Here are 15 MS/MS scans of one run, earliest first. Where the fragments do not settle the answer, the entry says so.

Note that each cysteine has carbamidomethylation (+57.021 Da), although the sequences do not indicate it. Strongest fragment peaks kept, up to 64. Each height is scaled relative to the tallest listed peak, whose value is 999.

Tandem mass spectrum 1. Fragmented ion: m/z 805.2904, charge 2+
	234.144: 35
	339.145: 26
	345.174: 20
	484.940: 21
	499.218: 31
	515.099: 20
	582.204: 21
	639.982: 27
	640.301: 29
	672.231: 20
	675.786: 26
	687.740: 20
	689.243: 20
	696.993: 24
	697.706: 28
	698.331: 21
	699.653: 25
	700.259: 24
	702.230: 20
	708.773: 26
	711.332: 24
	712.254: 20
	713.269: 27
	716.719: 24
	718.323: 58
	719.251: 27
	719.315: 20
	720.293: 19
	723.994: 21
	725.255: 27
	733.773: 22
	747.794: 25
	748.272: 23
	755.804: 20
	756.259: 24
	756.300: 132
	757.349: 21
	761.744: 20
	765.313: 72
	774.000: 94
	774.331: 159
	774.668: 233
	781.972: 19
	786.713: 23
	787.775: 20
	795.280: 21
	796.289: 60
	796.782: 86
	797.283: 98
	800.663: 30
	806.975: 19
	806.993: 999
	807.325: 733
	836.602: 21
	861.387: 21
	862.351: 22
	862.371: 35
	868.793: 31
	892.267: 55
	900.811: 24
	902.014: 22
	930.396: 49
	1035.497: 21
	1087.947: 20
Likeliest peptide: NHSCT[+79.9663]PDPEEESK
Assignment confidence: 85%
Lower-ranked matches: NHS[+79.9663]CTPDPEEESK, 5%
Labelled peaks (best match): y2+ 234.144; b3+ 339.145; y3-H2O+ 345.174; b5-H3PO4+ 582.204; y6+ 718.323; y12++ 748.272; precursor-H3PO4++ 756.300; precursor-H2O++ 796.289; precursor-NH3++ 796.782; precursor-NH3++ M+1 797.283; b7+ 892.267; y8+ 930.396

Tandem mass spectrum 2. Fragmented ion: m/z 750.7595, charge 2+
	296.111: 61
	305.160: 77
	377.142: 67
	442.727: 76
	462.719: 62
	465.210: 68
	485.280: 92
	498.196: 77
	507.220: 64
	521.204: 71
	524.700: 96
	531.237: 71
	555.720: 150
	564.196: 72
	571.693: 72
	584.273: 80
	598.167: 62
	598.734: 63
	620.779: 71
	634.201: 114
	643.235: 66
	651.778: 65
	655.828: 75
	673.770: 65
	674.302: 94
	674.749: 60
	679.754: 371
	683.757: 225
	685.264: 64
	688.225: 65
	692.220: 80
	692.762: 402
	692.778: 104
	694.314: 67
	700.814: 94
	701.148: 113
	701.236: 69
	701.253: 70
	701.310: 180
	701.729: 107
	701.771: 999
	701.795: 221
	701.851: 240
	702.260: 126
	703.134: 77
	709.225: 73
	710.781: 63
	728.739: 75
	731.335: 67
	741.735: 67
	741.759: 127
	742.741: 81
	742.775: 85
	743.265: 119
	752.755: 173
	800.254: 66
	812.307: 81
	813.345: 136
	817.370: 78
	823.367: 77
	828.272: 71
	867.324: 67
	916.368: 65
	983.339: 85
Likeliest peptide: [-17.0265]-QYDEDGHTS[+79.9663]EEK
Assignment confidence: 55%
Lower-ranked matches: [-17.0265]-QYDEDGHT[+79.9663]SEEK, 35%
Labelled peaks (best match): y9-H3PO4++ 507.220; b10-H3PO4++ 564.196; b5+ 634.201; precursor-H3PO4++ 701.771; precursor-H2O++ 741.759; b7+ 828.272; y7+ 867.324

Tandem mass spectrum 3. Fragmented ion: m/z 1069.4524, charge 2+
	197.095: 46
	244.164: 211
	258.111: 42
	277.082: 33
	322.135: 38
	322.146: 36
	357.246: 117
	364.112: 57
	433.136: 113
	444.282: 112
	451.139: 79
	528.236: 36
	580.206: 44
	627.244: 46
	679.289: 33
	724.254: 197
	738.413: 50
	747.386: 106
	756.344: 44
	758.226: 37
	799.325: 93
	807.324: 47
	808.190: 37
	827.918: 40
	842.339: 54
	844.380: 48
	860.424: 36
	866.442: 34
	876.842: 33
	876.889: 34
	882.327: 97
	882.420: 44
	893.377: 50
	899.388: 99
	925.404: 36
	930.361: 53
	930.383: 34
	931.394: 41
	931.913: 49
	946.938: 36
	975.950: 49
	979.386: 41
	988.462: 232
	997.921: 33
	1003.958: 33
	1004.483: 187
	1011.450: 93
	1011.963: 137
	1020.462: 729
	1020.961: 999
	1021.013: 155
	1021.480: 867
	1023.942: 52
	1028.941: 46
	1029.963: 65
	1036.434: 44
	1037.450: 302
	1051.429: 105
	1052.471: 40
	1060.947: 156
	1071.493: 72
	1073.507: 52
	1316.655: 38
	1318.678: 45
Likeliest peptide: M[+15.9949]ESSFGS[+79.9663]PSKQESSESLPK
Assignment confidence: 95%
Labelled peaks: y2+ 244.164; b2+ 277.082; int. SSF 322.135; y3+ 357.246; b3+ 364.112; b4-H2O+ 433.136; y4+ 444.282; b4+ 451.139; b5-H2O+ 580.206; b7-H3PO4+ 724.254; y7+ 747.386; b16-H3PO4++ 842.339; y15++ 844.380; b16-H2O++ 882.327; y17-H3PO4++ 882.420; y17++ 931.394; y18-H3PO4++ 946.938; y9+ 1004.483; precursor-H3PO4++ 1020.462; precursor-H3PO4++ M+1 1020.961; b10-H3PO4+ 1036.434; precursor-CH4SO++ 1037.450; precursor-NH3++ 1060.947; y12+ 1316.655

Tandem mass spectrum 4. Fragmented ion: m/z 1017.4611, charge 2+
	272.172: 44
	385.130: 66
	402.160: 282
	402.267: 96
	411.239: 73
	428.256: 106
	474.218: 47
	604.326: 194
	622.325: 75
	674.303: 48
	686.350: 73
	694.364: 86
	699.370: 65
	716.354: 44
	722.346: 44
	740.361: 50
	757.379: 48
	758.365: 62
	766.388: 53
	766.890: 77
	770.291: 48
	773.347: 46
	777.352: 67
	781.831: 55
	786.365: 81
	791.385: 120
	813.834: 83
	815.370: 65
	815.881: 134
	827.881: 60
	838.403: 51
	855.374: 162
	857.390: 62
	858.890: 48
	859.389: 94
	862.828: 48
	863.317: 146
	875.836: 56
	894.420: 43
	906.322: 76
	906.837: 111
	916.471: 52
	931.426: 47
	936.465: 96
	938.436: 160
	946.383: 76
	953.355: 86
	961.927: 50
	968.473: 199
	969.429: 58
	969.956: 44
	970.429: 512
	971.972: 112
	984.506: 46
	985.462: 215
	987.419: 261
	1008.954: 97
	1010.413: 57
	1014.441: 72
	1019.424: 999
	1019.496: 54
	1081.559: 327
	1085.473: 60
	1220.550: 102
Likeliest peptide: AM[+15.9949]VSPFHS[+79.9663]PPSTPSSPGVR
Assignment confidence: 90%
Labelled peaks: y4-NH3+ 411.239; y4+ 428.256; y7+ 699.370; a7+ 758.365; y15-H3PO4++ 766.388; y15-H3PO4++ M+1 766.890; b7+ 786.365; y15++ 815.370; b8-H3PO4+ 855.374; y16++ 858.890; y16++ M+1 859.389; b8+ 953.355; precursor-H3PO4++ 968.473; y10+ 984.506; precursor-CH4SO++ 985.462; precursor-NH3++ 1008.954; y11+ 1081.559

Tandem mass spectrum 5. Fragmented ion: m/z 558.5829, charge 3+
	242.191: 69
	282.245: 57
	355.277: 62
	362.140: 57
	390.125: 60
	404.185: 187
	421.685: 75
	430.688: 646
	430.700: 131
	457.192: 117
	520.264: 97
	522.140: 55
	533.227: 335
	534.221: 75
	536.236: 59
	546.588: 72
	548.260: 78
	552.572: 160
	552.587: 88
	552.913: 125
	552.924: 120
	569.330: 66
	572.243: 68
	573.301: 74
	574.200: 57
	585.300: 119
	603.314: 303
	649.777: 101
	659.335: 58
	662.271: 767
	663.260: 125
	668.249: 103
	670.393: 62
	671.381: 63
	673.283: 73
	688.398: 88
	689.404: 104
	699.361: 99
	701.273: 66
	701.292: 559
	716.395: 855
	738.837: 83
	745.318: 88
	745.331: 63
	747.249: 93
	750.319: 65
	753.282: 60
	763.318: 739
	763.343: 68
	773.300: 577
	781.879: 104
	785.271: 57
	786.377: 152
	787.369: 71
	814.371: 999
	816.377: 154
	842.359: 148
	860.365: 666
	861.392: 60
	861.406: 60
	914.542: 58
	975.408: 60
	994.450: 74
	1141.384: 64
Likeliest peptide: KLS[+79.9663]YEIPTEEGGDR
Assignment confidence: 95%
Labelled peaks: b2+ 242.191; y4+ 404.185; y8-H2O++ 421.685; y8++ 430.688; int. PTEE 457.192; y5+ 533.227; precursor-H2O+++ 552.587; precursor-NH3+++ 552.913; precursor-H2O+++ M+1 552.924; b4+ 572.243; b5-H3PO4+ 603.314; y6+ 662.271; b5+ 701.292; b6-H3PO4+ 716.395; y7-H2O+ 745.318; b13++ 750.319; y7+ 763.318; a6+ 786.377; b6+ 814.371; y8-H2O+ 842.359; y8+ 860.365; b8-H2O+ 994.450

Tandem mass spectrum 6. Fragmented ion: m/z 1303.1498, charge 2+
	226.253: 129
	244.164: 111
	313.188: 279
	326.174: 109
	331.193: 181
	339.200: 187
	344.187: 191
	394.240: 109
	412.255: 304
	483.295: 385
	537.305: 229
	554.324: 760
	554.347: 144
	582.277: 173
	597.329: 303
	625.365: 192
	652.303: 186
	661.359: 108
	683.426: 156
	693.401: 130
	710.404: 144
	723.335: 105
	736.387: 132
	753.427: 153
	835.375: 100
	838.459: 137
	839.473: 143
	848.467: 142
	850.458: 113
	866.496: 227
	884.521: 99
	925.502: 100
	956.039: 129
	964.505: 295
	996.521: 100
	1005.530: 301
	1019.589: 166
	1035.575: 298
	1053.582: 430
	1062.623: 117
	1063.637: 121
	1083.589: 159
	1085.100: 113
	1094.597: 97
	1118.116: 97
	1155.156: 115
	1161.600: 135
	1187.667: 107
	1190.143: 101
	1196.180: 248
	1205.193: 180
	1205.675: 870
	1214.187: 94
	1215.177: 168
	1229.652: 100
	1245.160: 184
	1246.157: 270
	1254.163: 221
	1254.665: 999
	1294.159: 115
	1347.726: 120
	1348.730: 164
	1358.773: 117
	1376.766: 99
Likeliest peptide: ELEKPIQSKPQS[+79.9663]PVIQAAAVS[+79.9663]PK
Assignment confidence: 99%
Labelled peaks: y2+ 244.164; y3-H3PO4+ 313.188; int. PIQ 339.200; a3+ 344.187; y4-H3PO4+ 412.255; y5-H3PO4+ 483.295; y6-H3PO4+ 554.324; b5+ 597.329; y7-H3PO4+ 625.365; y6+ 652.303; b6+ 710.404; y7+ 723.335; y8-H3PO4+ 753.427; b7+ 838.459; y9-H3PO4+ 866.496; b8+ 925.502; y9+ 964.505; b9-H2O+ 1035.575; b9+ 1053.582; y11-H3PO4+ 1062.623; y12-H3PO4+ 1229.652; precursor-H3PO4++ 1254.163; precursor-H2O++ 1294.159; b12-H3PO4+ 1347.726; b12-H3PO4+ M+1 1348.730

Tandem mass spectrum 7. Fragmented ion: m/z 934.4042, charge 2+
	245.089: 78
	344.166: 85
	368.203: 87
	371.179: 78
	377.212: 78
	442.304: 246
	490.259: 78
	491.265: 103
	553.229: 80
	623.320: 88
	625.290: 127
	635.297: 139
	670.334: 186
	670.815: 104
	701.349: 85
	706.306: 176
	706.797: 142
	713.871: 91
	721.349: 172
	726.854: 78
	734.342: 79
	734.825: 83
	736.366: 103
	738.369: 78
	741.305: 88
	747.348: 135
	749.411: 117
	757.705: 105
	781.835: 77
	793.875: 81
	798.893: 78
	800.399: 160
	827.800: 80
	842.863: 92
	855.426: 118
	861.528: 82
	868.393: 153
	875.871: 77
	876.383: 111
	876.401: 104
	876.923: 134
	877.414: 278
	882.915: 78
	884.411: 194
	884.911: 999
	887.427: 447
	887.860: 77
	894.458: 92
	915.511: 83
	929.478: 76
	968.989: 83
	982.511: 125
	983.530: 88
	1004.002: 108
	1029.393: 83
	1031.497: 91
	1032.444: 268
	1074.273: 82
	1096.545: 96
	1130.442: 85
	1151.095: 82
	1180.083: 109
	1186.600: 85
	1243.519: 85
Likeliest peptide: GGIDNPAITS[+79.9663]DQELDDK
Assignment confidence: 75%
Lower-ranked matches: GGIDNPAIT[+79.9663]SDQELDDK, 15%
Labelled peaks (best match): y4+ 490.259; b7+ 625.290; y12++ 706.306; b8-NH3+ 721.349; b8+ 738.369; y6+ 747.348; y15-H2O++ 868.393; y8+ 1029.393; y9-H3PO4+ 1032.444; y9+ 1130.442; y10+ 1243.519

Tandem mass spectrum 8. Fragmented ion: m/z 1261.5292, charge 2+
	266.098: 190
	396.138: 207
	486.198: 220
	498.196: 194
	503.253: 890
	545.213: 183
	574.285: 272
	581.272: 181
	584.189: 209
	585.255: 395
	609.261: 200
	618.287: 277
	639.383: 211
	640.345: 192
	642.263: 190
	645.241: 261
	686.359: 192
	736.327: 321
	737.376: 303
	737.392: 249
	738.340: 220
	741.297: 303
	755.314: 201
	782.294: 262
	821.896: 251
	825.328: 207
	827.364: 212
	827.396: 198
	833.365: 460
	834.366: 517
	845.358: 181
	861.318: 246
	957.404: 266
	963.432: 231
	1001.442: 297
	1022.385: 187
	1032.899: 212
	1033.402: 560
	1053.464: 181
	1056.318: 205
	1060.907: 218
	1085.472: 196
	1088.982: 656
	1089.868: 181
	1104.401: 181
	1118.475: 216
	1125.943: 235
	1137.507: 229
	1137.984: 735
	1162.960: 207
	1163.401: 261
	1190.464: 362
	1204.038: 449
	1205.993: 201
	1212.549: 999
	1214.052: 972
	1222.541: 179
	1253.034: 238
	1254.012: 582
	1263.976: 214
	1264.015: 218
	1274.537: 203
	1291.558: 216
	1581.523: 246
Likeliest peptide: TFPLAHS[+79.9663]PQAECEDQLDAQER
Assignment confidence: 35%
Lower-ranked matches: T[+79.9663]FPLAHSPQAECEDQLDAQER, 25%; something else, 40%
Labelled peaks (best match): y4+ 503.253; y5+ 618.287; b7+ 834.366; y9-H2O+ 1085.472; precursor-H3PO4++ 1212.549; precursor-NH3++ 1253.034

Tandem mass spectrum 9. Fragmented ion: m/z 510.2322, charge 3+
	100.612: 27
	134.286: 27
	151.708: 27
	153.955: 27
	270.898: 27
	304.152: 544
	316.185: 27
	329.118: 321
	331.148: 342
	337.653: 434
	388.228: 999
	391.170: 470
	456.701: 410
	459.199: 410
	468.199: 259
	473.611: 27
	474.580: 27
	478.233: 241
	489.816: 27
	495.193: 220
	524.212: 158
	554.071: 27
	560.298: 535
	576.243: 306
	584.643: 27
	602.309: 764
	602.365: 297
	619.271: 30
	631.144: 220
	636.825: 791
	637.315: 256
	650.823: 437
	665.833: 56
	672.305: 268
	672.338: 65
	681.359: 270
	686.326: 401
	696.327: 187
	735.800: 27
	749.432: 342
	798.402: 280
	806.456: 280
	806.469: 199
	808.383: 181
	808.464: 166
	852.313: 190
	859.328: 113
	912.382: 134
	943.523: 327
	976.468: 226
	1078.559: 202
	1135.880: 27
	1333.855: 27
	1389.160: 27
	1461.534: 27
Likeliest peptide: SAS[+79.9663]PYHGFTIVNR
Assignment confidence: 98%
Labelled peaks: y3+ 388.228; y10++ 602.309; y5+ 602.365; y11-H3PO4++ 636.825; y12-H3PO4++ 672.338; y6+ 749.432; y7+ 806.456; y8+ 943.523

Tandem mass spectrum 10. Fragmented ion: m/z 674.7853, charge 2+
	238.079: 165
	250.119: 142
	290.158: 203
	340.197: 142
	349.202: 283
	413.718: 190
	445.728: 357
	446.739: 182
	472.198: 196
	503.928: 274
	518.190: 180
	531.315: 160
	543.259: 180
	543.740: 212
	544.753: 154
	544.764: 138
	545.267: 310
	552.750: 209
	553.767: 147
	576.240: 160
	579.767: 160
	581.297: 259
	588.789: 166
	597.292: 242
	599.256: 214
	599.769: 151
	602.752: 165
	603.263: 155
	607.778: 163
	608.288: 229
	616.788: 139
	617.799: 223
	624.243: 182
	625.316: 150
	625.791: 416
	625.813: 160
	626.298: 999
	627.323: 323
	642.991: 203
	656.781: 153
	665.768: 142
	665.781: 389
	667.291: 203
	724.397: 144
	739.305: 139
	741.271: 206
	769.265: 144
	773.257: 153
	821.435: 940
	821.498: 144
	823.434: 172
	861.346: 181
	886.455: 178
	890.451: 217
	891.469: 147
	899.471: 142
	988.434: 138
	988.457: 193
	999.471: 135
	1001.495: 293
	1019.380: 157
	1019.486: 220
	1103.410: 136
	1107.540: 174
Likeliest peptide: GSSES[+79.9663]PFDLTTK
Assignment confidence: 99%
Labelled peaks: y3+ 349.202; y8-H3PO4++ 445.728; y10-H3PO4++ 553.767; y11-H3PO4++ 597.292; y10++ 602.752; precursor-H3PO4++ 625.791; precursor-H2O++ 665.781; y6+ 724.397; y7+ 821.435; y8-H3PO4+ 890.451; y8+ 988.434; y9-H3PO4+ 1019.486

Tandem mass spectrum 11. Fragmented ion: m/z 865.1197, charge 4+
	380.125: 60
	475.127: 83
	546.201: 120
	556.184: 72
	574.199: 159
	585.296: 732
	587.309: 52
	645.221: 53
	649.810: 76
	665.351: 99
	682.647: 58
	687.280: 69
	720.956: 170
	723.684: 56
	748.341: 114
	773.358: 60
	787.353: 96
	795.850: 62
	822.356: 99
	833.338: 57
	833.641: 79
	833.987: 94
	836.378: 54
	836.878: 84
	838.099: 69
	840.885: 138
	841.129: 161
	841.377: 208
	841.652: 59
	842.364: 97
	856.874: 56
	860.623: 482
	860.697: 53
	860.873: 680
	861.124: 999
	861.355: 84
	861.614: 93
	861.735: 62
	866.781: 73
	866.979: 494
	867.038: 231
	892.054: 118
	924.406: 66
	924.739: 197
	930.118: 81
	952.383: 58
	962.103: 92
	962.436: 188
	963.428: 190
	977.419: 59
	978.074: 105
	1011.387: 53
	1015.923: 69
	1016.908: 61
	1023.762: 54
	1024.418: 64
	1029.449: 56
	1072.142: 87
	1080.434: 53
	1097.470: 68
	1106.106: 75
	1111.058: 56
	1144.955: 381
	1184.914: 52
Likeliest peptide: EDDDVIVNKPHVS[+79.9663]DEEEEEPPFYHHPFK
Assignment confidence: 90%
Labelled peaks: b4+ 475.127; a5+ 546.201; b5-H2O+ 556.184; b5+ 574.199; y9++ 585.296; y10++ 649.810; y5+ 665.351; b6+ 687.280; b14-H3PO4++ 773.358; b14++ 822.356; precursor-H2O++++ 860.623; precursor-NH3++++ 860.873; precursor-NH3++++ M+1 861.124; y22+++ 924.406; y22+++ M+1 924.739; y23+++ 962.103; y23+++ M+1 962.436; b24+++ 977.419; b17++ 1015.923; b18++ 1080.434; b19++ 1144.955

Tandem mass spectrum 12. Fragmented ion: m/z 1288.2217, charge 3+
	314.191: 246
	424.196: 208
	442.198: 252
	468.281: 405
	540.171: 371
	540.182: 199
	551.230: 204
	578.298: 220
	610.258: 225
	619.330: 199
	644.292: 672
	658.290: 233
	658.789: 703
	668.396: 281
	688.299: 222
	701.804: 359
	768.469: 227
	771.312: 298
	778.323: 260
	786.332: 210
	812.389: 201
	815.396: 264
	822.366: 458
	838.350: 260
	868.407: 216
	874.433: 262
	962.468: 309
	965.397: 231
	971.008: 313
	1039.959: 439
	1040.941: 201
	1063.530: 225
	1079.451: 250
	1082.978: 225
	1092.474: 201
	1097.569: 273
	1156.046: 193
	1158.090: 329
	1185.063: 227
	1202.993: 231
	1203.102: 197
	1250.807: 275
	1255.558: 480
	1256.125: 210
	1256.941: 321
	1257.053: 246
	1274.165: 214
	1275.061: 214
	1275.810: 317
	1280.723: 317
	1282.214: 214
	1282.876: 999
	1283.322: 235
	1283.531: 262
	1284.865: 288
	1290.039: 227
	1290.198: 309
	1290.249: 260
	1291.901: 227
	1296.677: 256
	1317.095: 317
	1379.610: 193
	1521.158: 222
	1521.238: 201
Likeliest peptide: RTS[+79.9663]DPSAAVNHVSSTTSLGENYEDDDLVNSDEVMK
Assignment confidence: 35%
Lower-ranked matches: RT[+79.9663]SDPSAAVNHVSSTTSLGENYEDDDLVNSDEVMK, 20%; something else, 45%
Labelled peaks (best match): b4-H3PO4+ 442.198; b4+ 540.182; b12++ 658.290; b13++ 701.804; y7+ 822.366; b9+ 965.397; b10+ 1079.451; precursor-H3PO4+++ 1255.558; precursor-H2O+++ 1282.214; y12+ 1379.610; b28++ 1521.158

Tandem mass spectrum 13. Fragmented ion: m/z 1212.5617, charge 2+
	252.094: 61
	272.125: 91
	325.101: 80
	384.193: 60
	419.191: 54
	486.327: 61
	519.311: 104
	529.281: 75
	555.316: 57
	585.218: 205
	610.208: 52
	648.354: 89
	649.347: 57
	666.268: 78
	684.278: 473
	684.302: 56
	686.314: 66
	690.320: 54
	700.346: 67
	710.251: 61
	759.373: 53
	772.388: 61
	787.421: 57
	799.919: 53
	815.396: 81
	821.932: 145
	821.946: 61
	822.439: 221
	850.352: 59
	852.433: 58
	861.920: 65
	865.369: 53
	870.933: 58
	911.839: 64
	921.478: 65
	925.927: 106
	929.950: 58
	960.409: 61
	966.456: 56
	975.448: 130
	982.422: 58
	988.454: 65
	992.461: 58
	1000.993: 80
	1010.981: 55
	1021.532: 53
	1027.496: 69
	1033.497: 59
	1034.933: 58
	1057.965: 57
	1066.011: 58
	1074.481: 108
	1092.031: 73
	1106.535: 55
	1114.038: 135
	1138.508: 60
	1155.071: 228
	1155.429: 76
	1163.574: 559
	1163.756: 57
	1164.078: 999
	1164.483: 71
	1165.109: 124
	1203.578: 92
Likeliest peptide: VPNEEDPSLDRPFIS[+79.9663]EGTTLK
Assignment confidence: 30%
Lower-ranked matches: VPNEEDPS[+79.9663]LDRPFISEGTTLK, 25%; something else, 45%
Labelled peaks (best match): y5+ 519.311; int. PNEED 585.218; y6+ 648.354; b6-H2O+ 666.268; b6+ 684.278; y15-H3PO4++ 821.946; b8-H2O+ 850.352; y15-H2O++ 861.920; y15++ 870.933; b19-NH3++ 1074.481; y20-H3PO4++ 1114.038; precursor-H3PO4++ 1163.574; precursor-H3PO4++ M+1 1164.078; precursor-H2O++ 1203.578

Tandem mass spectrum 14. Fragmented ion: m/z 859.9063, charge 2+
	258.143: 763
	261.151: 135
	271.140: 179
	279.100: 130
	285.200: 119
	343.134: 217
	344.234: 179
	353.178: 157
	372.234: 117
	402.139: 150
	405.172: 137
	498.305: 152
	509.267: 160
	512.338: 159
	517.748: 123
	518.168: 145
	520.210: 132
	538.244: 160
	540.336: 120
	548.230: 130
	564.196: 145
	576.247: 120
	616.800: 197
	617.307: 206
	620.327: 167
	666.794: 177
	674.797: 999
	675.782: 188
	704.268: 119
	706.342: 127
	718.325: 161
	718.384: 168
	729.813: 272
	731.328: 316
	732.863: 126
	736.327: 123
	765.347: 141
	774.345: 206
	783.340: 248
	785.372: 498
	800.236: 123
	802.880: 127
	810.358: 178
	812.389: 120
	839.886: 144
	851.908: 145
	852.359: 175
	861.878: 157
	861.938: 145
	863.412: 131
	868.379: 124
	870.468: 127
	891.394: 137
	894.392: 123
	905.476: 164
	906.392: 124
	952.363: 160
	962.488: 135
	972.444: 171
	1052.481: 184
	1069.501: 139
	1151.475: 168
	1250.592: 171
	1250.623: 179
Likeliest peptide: SGIIPTS[+79.9663]PTPYTYNK
Assignment confidence: 70%
Lower-ranked matches: SGIIPTSPT[+79.9663]PYTYNK, 10%; SGIIPT[+79.9663]SPTPYTYNK, 5%
Labelled peaks (best match): b3+ 258.143; y2+ 261.151; y11++ 674.797; b7-H2O+ 718.325; y12++ 731.328; b7+ 736.327; y6+ 785.372; y9-H3PO4+ 1052.481; y11-H3PO4+ 1250.592

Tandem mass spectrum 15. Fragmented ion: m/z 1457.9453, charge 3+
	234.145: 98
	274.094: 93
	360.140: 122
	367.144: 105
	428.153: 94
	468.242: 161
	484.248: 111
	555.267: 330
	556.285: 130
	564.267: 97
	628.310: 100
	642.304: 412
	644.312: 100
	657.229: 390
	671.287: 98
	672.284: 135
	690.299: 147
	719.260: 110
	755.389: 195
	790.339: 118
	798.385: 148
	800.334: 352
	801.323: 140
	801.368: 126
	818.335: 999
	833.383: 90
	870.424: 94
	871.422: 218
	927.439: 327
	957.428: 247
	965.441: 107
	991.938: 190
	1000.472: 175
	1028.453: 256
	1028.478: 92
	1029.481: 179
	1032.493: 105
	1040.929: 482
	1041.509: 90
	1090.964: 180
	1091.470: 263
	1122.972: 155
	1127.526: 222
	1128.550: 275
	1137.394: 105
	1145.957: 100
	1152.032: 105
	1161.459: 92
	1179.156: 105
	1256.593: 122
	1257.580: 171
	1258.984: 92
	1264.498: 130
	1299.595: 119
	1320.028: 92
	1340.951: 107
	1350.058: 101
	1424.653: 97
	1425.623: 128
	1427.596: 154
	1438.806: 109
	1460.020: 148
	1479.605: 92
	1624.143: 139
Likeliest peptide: VTEETEEPIVECQECETEVSPSQTGGS[+79.9663]SGDLGDISSFSSK
Assignment confidence: 40%
Lower-ranked matches: VTEETEEPIVECQECETEVS[+79.9663]PSQTGGSSGDLGDISSFSSK, 35%; something else, 25%
Labelled peaks (best match): y2+ 234.145; int. TEE 360.140; y4+ 468.242; y5+ 555.267; y6+ 642.304; b6-H2O+ 671.287; y7+ 755.389; a7+ 790.339; b7-H2O+ 800.334; b7+ 818.335; y8+ 870.424; y9+ 927.439; y21-H3PO4++ 991.938; a9+ 1000.472; b9+ 1028.478; y21++ 1040.929; b10+ 1127.526; b11+ 1256.593; y13+ 1299.595; y26++ 1350.058; y15-H3PO4+ 1425.623

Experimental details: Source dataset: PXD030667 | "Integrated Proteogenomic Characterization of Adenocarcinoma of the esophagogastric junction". Derived from Homo sapiens. Proteogenomic study of adenocarcinoma of the esophagogastric junction (AEG), profiling the proteome and phosphoproteome of tumor tissues and paired normal adjacent tissues from 103 untreated patients. Tumor versus normal differences and proteomic subtypes of tumors were examined. Protease for the digest: trypsin. The mass spectrometer was autoflex.